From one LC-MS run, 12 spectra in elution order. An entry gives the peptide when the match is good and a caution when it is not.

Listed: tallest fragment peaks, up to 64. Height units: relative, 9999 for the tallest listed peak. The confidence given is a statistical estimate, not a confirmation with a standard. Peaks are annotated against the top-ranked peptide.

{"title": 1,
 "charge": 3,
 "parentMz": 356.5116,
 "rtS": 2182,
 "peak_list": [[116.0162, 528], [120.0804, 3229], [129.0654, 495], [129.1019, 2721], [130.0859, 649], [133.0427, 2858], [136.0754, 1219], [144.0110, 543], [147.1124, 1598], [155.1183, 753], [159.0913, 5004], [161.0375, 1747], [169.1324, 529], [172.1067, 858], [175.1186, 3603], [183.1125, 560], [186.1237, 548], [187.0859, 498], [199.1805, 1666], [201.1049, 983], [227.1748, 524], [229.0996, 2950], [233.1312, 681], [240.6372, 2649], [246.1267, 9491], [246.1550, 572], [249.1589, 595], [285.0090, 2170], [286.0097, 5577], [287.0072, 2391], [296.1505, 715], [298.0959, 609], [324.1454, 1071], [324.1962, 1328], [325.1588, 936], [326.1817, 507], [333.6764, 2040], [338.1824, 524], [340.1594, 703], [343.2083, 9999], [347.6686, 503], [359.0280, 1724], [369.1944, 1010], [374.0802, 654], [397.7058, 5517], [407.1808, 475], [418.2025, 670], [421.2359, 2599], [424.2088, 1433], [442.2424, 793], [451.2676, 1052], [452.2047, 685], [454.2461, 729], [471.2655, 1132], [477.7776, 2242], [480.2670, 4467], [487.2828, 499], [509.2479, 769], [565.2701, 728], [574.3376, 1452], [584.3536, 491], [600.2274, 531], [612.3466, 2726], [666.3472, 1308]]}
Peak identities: [(129.0654, "GA internal"), (133.0427, "a1"), (159.0913, "Imm-W"), (172.1067, "y3²⁺"), (175.1186, "y1"), (240.6372, "y4²⁺"), (246.1267, "a2"), (246.1550, "y2"), (296.1505, "WH-CO internal"), (324.1454, "WH internal"), (326.1817, "y3-NH3"), (333.6764, "y5²⁺"), (343.2083, "y3"), (369.1944, "y6²⁺"), (397.7058, "y7²⁺"), (452.2047, "GAWH internal"), (454.2461, "y8²⁺"), (480.2670, "y4"), (666.3472, "y5")]
Match: C[+57.0215]IGAWHPAR (prob. 0.99)

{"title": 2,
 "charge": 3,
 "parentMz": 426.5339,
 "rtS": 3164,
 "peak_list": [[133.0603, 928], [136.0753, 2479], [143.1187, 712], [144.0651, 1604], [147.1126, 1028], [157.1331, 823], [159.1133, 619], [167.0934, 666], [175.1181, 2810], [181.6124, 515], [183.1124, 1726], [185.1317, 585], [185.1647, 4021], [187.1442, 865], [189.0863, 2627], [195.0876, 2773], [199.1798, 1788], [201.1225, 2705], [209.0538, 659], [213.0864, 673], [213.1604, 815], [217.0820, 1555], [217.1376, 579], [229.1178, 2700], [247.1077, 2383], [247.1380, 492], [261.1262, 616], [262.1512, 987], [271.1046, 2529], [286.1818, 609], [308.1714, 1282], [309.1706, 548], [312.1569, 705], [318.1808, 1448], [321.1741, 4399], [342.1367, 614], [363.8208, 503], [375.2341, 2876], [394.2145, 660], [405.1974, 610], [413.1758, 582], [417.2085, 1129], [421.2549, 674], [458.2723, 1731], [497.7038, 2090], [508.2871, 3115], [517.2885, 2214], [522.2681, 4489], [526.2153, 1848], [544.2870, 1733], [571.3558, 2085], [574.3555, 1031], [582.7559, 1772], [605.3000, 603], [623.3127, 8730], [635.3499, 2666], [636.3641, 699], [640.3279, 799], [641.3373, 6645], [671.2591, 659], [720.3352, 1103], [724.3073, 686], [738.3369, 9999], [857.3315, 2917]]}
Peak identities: [(199.1798, "a2"), (271.1046, "y2"), (342.1367, "y3"), (413.1758, "y4"), (421.2549, "b4"), (497.7038, "y8²⁺"), (526.2153, "y9²⁺"), (582.7559, "y10²⁺"), (671.2591, "y6"), (857.3315, "y7")]
Match: LLGHWEEAAHD (prob. 0.90)

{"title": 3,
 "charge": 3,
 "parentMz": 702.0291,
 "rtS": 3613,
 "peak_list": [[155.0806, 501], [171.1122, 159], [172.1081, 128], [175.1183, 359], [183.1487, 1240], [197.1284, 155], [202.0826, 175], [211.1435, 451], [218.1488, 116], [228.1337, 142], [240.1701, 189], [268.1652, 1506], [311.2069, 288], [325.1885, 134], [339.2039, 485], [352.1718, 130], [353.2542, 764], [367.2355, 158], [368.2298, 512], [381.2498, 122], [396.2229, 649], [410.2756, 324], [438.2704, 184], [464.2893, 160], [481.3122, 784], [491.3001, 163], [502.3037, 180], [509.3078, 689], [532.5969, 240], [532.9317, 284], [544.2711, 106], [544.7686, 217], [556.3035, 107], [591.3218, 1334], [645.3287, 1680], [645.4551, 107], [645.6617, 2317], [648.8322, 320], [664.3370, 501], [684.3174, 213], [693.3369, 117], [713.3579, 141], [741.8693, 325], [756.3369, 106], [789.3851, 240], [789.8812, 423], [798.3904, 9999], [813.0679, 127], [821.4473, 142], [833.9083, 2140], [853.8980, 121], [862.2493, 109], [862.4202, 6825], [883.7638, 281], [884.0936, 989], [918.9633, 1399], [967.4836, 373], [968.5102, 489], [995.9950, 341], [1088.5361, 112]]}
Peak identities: [(155.0806, "GP internal"), (171.1122, "b2"), (175.1183, "y1"), (183.1487, "PL-CO internal"), (211.1435, "PL internal"), (240.1701, "a3"), (268.1652, "b3"), (325.1885, "GPLG internal"), (339.2039, "PLGA internal"), (353.2542, "a4"), (381.2498, "b4"), (410.2756, "a5"), (438.2704, "b5"), (481.3122, "a6"), (491.3001, "b6-H2O"), (509.3078, "b6"), (591.3218, "y12²⁺"), (645.3287, "y20³⁺"), (645.6617, "y20³⁺+i"), (648.8322, "y13²⁺"), (664.3370, "y21³⁺"), (693.3369, "b15-H2O²⁺"), (713.3579, "y14²⁺"), (741.8693, "y15²⁺"), (789.3851, "y16-H2O²⁺"), (789.8812, "y16-NH3²⁺"), (798.3904, "y16²⁺"), (833.9083, "y17²⁺"), (853.8980, "y18-NH3²⁺"), (862.4202, "y18²⁺"), (918.9633, "y19²⁺"), (967.4836, "y20²⁺"), (968.5102, "y10"), (995.9950, "y21²⁺")]
Match: LGPLGAP[+15.9949]GEDGRP[+15.9949]GPP[+15.9949]GSVGIR (prob. 0.65)

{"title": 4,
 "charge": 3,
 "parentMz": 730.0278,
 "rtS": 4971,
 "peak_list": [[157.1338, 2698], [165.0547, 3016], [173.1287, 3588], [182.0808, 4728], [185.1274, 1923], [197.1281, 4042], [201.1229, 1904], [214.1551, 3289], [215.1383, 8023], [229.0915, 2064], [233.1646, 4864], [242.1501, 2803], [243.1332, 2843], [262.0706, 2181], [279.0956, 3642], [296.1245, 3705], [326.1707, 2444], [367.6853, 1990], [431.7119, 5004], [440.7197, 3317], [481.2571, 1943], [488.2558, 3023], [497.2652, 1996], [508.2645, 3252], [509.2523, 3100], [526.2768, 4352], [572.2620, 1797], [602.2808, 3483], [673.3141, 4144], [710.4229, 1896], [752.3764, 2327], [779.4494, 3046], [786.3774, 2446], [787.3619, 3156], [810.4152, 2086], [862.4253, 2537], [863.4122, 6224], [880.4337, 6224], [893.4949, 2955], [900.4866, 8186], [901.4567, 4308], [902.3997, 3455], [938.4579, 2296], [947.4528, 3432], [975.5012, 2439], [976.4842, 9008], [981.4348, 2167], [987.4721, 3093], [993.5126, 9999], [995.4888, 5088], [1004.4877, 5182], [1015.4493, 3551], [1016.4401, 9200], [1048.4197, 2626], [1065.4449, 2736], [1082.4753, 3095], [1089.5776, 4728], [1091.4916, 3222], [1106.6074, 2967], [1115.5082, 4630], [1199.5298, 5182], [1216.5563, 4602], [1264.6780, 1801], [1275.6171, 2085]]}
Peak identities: [(182.0808, "y1"), (197.1281, "IT-H2O internal"), (214.1551, "a2"), (215.1383, "IT internal"), (229.0915, "NN internal"), (242.1501, "b2"), (279.0956, "y2-NH3"), (296.1245, "y2"), (367.6853, "b6-H2O²⁺"), (431.7119, "b7-H2O²⁺"), (440.7197, "b7²⁺"), (488.2558, "b8-H2O²⁺"), (497.2652, "b8²⁺"), (508.2645, "b4-H2O"), (509.2523, "b4-NH3"), (526.2768, "b4"), (752.3764, "b6"), (810.4152, "b14-NH3²⁺"), (862.4253, "b7-H2O"), (863.4122, "b7-NH3"), (880.4337, "b7"), (938.4579, "b17-NH3²⁺"), (975.5012, "b8-H2O"), (976.4842, "b8-NH3"), (981.4348, "y9"), (993.5126, "b8"), (995.4888, "b18-NH3²⁺"), (1065.4449, "y10-NH3"), (1082.4753, "y10"), (1089.5776, "b9-NH3"), (1106.6074, "b9"), (1264.6780, "b11")]
Match: QLFHPEQLITGKEDAANNY (prob. 0.99)

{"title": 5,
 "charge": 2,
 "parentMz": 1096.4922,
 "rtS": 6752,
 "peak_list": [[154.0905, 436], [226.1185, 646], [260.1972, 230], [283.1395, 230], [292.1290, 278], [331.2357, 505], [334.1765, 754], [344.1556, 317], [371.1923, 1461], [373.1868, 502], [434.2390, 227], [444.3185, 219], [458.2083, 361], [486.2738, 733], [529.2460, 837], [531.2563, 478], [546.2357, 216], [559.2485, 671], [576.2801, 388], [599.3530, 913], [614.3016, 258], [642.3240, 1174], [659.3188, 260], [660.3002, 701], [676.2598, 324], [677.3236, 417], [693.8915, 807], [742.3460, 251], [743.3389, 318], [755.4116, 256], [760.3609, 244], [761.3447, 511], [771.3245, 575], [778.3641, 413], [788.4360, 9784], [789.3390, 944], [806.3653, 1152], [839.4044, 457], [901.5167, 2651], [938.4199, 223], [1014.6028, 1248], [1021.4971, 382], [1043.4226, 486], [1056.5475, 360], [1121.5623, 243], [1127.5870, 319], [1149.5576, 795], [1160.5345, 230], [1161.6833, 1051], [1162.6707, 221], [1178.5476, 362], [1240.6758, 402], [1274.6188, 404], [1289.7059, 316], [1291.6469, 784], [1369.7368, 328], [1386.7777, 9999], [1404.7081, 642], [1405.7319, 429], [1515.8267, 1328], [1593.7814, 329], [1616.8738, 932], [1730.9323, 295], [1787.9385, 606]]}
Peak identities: [(743.3389, "b6-H2O"), (761.3447, "b6"), (1021.4971, "b8"), (1043.4226, "y9"), (1121.5623, "a9"), (1149.5576, "b9")]
Match: FRC[+57.0215]PEALFQPSFLGM[+15.9949]ESC[+57.0215] (prob. 0.60)

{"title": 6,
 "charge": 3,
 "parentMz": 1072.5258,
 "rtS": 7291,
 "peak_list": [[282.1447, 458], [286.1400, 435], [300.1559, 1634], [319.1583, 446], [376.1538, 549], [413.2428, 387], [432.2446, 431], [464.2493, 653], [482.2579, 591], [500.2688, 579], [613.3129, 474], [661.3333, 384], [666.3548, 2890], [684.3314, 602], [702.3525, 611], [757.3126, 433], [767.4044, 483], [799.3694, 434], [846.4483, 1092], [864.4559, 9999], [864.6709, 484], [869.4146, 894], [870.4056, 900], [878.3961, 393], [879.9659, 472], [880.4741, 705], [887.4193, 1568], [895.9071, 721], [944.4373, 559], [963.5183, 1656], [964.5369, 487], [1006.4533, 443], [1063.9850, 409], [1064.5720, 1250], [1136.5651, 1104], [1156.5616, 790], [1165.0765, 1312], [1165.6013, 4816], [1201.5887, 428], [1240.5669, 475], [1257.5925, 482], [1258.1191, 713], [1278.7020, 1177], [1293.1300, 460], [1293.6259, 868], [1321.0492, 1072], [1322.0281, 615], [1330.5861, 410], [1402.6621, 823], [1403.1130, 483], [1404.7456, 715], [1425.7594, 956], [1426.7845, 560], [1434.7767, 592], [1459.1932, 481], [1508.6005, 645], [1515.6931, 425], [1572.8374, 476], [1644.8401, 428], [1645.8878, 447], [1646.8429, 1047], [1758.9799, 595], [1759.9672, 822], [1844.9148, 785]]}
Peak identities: [(282.1447, "b3-H2O"), (286.1400, "LDG internal"), (300.1559, "b3"), (319.1583, "y3"), (413.2428, "b4"), (432.2446, "y4"), (482.2579, "y9²⁺"), (500.2688, "b5"), (613.3129, "b6-H2O"), (661.3333, "PTPHLD internal"), (666.3548, "y6"), (684.3314, "b7-H2O"), (702.3525, "b7"), (767.4044, "y7"), (799.3694, "b8-NH3"), (846.4483, "y8-H2O"), (864.4559, "y8"), (869.4146, "b9-H2O"), (870.4056, "b9-NH3"), (887.4193, "b9"), (944.4373, "b10"), (963.5183, "y9"), (1064.5720, "y10"), (1136.5651, "y21²⁺"), (1156.5616, "y22-NH3²⁺"), (1165.0765, "y22²⁺"), (1165.6013, "y11"), (1257.5925, "y24²⁺"), (1278.7020, "y12"), (1293.1300, "y25²⁺"), (1293.6259, "y25²⁺+i"), (1425.7594, "y13"), (1515.6931, "b16"), (1572.8374, "y14")]
Match: EGLLSMANAGPNTN[+0.9840]GSQFFITTVPTPHLDGK (prob. 0.85); EGLLSMANAGPN[+0.9840]TNGSQFFITTVPTPHLDGK (prob. 0.05); EGLLSMANAGPNTNGSQ[+0.9840]FFITTVPTPHLDGK (prob. 0.05)
Too few site-determining ions to place the modification firmly.

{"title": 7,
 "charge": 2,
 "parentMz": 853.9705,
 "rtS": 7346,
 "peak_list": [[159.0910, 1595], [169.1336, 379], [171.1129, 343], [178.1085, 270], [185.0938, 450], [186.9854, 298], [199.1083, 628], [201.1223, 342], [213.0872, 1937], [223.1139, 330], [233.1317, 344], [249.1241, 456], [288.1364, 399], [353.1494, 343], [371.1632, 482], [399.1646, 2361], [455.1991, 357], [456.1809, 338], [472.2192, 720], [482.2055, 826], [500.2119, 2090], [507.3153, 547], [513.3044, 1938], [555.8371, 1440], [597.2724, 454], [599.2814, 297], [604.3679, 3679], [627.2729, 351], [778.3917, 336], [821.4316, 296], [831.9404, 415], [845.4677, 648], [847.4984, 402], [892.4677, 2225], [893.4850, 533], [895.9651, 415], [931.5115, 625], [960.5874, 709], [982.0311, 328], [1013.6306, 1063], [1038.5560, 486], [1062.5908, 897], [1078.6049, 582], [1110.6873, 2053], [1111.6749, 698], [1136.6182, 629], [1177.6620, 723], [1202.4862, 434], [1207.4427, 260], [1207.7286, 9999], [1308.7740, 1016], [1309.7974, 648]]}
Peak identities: [(159.0910, "Imm-W"), (171.1129, "TP-CO internal"), (185.0938, "a2"), (199.1083, "TP internal"), (201.1223, "VT internal"), (213.0872, "b2"), (288.1364, "WT internal"), (399.1646, "b3"), (472.2192, "a4"), (482.2055, "b4-H2O"), (500.2119, "b4"), (507.3153, "y9²⁺"), (555.8371, "y10²⁺"), (597.2724, "b5"), (604.3679, "y11²⁺"), (845.4677, "precursor-NH3²⁺"), (1013.6306, "y9"), (1110.6873, "y10"), (1207.7286, "y11"), (1308.7740, "y12")]
Match: PDWTPPPEVTLLLTK (prob. 0.90)

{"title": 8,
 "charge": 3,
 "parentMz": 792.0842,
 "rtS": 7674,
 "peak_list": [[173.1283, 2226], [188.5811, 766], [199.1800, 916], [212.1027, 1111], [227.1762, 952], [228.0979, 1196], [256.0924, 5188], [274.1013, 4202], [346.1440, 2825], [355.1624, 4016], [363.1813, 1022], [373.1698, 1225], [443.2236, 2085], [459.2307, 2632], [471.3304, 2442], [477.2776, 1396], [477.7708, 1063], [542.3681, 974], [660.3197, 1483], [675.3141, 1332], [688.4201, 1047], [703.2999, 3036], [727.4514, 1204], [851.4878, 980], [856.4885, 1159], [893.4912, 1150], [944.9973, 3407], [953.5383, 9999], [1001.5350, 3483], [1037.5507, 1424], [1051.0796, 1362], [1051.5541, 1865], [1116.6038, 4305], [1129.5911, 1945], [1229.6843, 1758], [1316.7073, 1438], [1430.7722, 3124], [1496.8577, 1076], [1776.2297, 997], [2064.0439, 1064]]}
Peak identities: [(199.1800, "LI-CO internal"), (227.1762, "LI internal"), (256.0924, "b3-H2O"), (274.1013, "b3"), (346.1440, "LCE internal"), (355.1624, "b4-H2O"), (373.1698, "b4"), (459.2307, "LCEL internal"), (471.3304, "y4"), (477.2776, "y9²⁺"), (542.3681, "y5"), (727.4514, "y7"), (856.4885, "y8"), (893.4912, "y16²⁺"), (944.9973, "y17²⁺"), (953.5383, "y9"), (1001.5350, "y18²⁺"), (1051.0796, "y19²⁺"), (1116.6038, "y10"), (1229.6843, "y11"), (1316.7073, "y12"), (1430.7722, "y13")]
Match: DGTVLCELINSLYPEGQAPVKK (prob. 0.99)

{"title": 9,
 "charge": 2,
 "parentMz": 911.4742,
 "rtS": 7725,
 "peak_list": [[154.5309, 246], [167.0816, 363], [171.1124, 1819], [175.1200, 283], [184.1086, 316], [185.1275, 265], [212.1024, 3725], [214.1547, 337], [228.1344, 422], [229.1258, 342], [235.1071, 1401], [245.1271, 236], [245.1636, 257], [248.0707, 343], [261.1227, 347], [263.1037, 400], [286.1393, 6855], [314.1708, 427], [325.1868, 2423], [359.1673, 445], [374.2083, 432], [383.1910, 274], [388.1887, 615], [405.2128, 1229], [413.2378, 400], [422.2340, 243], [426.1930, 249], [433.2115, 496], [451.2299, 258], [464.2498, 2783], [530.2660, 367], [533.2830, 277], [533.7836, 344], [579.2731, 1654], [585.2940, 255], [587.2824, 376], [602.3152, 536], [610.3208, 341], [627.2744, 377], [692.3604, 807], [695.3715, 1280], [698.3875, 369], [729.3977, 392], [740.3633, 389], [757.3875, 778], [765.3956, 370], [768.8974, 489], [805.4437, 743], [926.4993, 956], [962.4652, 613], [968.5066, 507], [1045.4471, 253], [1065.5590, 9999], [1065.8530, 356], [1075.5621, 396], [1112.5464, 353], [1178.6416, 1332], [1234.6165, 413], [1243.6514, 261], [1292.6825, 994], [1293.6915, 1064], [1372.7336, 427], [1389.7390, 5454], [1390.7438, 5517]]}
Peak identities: [(171.1124, "b2"), (184.1086, "PN-CO internal"), (212.1024, "PN internal"), (228.1344, "NL internal"), (235.1071, "DF-CO internal"), (245.1271, "FP internal"), (261.1227, "PY internal"), (263.1037, "DF internal"), (286.1393, "b3"), (325.1868, "PNL internal"), (374.2083, "LPY internal"), (383.1910, "IDGP internal"), (405.2128, "a4"), (433.2115, "b4"), (464.2498, "y4"), (533.2830, "y9²⁺"), (533.7836, "y9²⁺+i"), (579.2731, "y5"), (602.3152, "PYLID internal"), (627.2744, "b6-NH3"), (692.3604, "y6"), (695.3715, "y12²⁺"), (698.3875, "PNLPYL internal"), (740.3633, "b7-NH3"), (757.3875, "b7"), (805.4437, "y7"), (968.5066, "y8"), (1065.5590, "y9"), (1178.6416, "y10"), (1292.6825, "y11"), (1293.6915, "y11+i"), (1389.7390, "y12"), (1390.7438, "y12+i")]
Match: GLDFPNLPYLIDGPYK (prob. 0.99)

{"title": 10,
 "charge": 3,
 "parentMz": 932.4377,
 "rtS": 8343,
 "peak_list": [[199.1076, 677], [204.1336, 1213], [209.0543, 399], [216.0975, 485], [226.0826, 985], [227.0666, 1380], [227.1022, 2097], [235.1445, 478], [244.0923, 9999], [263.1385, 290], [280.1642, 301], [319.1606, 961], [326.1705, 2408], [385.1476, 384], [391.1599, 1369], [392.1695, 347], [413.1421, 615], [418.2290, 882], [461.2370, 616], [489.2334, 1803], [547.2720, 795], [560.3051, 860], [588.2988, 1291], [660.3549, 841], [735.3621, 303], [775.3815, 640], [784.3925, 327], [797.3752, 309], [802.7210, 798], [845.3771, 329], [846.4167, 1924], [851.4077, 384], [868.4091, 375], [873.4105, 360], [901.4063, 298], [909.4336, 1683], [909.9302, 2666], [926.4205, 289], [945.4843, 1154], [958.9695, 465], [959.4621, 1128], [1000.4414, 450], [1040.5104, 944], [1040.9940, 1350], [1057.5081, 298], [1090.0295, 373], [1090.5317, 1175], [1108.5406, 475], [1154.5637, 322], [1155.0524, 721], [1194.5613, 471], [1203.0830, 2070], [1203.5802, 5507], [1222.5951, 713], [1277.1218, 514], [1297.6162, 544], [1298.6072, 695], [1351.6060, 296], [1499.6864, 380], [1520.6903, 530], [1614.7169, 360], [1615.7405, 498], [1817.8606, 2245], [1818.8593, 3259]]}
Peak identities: [(199.1076, "PT internal"), (204.1336, "y2"), (216.0975, "a2"), (226.0826, "b2-H2O"), (227.0666, "b2-NH3"), (227.1022, "PE internal"), (235.1445, "VY-CO internal"), (244.0923, "b2"), (263.1385, "VY internal"), (319.1606, "y3"), (326.1705, "PEV internal"), (391.1599, "b3"), (413.1421, "FE[+21.9819]N internal"), (418.2290, "y4"), (461.2370, "YVPT internal"), (489.2334, "PEVY internal"), (547.2720, "y5"), (588.2988, "PEVYV internal"), (660.3549, "y6"), (775.3815, "y7"), (846.4167, "y8"), (851.4077, "y22³⁺"), (909.4336, "y16²⁺"), (909.9302, "y16²⁺+i"), (945.4843, "y9"), (958.9695, "y17²⁺"), (1040.5104, "y18²⁺"), (1057.5081, "b9-H2O"), (1090.0295, "y19²⁺"), (1090.5317, "y10-H2O"), (1108.5406, "y10"), (1154.5637, "y20²⁺"), (1194.5613, "y21-NH3²⁺"), (1203.0830, "y21²⁺"), (1203.5802, "y21²⁺+i"), (1222.5951, "y11"), (1520.6903, "y13"), (1817.8606, "y16"), (1818.8593, "y16+i")]
Match: DQFPEVYVPTVFENYVADIEVDGK with a sodium ion in place of a proton (+21.982 Da) (unlocalised) (prob. 0.90)

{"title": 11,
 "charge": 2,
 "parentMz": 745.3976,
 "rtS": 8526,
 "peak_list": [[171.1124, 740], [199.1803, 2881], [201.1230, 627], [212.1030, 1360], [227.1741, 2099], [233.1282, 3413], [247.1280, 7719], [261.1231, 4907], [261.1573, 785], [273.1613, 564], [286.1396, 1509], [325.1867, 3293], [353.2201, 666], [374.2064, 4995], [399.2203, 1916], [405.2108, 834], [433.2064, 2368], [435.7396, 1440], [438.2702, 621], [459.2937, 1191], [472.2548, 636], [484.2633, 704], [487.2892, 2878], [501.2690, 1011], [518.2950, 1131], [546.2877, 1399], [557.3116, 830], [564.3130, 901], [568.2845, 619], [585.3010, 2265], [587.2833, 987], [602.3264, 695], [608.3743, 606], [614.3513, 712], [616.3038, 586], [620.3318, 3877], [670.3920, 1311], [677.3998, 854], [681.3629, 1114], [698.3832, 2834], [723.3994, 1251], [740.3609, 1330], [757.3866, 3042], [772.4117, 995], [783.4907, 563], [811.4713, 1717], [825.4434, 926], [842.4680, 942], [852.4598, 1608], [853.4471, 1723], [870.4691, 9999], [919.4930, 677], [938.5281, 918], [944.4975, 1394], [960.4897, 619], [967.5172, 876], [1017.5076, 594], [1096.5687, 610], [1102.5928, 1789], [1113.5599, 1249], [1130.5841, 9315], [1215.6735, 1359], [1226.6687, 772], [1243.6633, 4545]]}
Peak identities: [(171.1124, "b2"), (199.1803, "LI-CO internal"), (212.1030, "PN internal"), (227.1741, "LI internal"), (233.1282, "PY-CO internal"), (247.1280, "y2"), (261.1231, "PY internal"), (286.1396, "GLD internal"), (325.1867, "PNL internal"), (374.2064, "LPY internal"), (399.2203, "b4"), (433.2064, "GLDF internal"), (472.2548, "FPNL internal"), (487.2892, "LPYL internal"), (518.2950, "a5"), (546.2877, "b5"), (585.3010, "PNLPY internal"), (602.3264, "y5-H2O"), (620.3318, "y5"), (698.3832, "PNLPYL internal"), (740.3609, "b7-NH3"), (757.3866, "b7"), (852.4598, "b8-H2O"), (853.4471, "b8-NH3"), (870.4691, "b8"), (944.4975, "y8"), (967.5172, "b9"), (1102.5928, "a10"), (1113.5599, "b10-NH3"), (1130.5841, "b10"), (1215.6735, "a11"), (1226.6687, "b11-NH3"), (1243.6633, "b11")]
Match: LGLDFPNLPYLID (prob. 0.50); LGLDFPNLPYLLD (prob. 0.50)
Leucine and isoleucine cannot be told apart here.

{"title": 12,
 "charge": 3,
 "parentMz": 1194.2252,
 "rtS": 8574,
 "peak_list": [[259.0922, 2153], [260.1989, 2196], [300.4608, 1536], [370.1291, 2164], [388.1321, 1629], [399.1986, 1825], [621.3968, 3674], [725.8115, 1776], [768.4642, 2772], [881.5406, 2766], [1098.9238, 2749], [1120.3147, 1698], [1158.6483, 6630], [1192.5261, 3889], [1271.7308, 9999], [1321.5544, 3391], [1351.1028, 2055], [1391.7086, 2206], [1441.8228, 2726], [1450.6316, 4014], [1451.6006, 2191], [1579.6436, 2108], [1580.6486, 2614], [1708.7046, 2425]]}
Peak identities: [(259.0922, "EE internal"), (260.1989, "y2"), (388.1321, "EEE internal"), (621.3968, "y5"), (725.8115, "b12²⁺"), (768.4642, "y6"), (881.5406, "y7"), (1158.6483, "y9"), (1192.5261, "b10"), (1271.7308, "y10"), (1321.5544, "b11"), (1441.8228, "y12"), (1450.6316, "b12"), (1579.6436, "b13"), (1580.6486, "b13+i"), (1708.7046, "b14")]
Match: FVTSFHQTDEEEEEEEDGGILNYLFTFLLK with an M+1 precursor (prob. 0.90)

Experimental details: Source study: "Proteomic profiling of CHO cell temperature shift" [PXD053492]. The sample comes from Cricetulus griseus. The study asks how lowering culture temperature changes the proteome of a monoclonal antibody-producing CHO-K1 cell line. Shake-flask cultures were grown at 37 °C, and after 48 h some flasks were shifted to 31 °C while the others stayed at 37 °C. Cells were sampled for label-free LC-MS/MS proteomics. Recorded for this sample: strain: CHO-K1 (monoclonal antibody producing); material: cells; medium: SFM-II; treatment: 37 °C (no shift). The protease here was trypsin. Instrument: Orbitrap Eclipse, HCD.